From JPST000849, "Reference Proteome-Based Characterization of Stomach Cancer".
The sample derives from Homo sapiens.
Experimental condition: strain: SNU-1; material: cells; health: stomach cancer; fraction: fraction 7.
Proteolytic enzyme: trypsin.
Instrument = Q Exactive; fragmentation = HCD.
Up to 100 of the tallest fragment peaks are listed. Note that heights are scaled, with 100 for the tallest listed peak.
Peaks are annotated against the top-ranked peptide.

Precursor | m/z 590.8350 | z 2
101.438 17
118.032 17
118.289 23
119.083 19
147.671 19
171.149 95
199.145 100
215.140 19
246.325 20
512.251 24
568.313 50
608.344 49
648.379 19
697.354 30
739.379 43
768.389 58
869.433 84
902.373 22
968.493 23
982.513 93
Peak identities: 568.313 is y6, 697.354 is y7, 768.389 is y8, 869.433 is y9, 982.513 is y10, 199.145 is b2, 171.149 is a2, 215.140 is int LT
Peptide call: VVLTAEVSGGSR(+6)
Probability correct: 0.90
PTMs: a heavy SILAC label on R12
Molecular formula: C43[13C]6H87N15O18
Intensity explained: 64%
Cleavages seen: 5 of 11
From protein: Sortilin (SORT1, Q99523)
Residues: 182-193
Observed mass: 1179.655 Da
Residues the ladder does not order: V7-R12